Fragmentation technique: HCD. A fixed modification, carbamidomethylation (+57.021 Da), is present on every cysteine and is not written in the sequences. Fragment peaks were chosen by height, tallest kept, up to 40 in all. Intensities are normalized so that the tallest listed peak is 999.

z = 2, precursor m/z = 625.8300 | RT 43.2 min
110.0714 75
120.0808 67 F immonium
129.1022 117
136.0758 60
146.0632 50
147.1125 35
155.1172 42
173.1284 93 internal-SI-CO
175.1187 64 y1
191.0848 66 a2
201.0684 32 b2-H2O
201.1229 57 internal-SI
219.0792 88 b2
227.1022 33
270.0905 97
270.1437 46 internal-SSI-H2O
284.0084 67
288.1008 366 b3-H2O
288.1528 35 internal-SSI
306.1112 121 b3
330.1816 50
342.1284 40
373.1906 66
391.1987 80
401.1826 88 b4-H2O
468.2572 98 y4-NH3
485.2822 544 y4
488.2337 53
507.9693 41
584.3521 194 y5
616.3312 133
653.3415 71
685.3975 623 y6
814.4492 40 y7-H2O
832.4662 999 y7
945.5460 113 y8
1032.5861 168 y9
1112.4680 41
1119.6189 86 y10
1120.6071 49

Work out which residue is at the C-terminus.
R = arginine.

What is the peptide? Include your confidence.
MSSIFTVPNVR
Probability: 99%
Runners-up: none

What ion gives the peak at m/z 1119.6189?
m/z 1119.6189 is y10: the last 10 residues (SSIFTVPNVR), charge 1+.

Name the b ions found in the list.
b2 and b3.

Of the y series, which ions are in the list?
y1, y4, y5, y6, y7, y8, y9 and y10.

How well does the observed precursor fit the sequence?
theoretical_mz=625.8317; error=-2.8 ppm.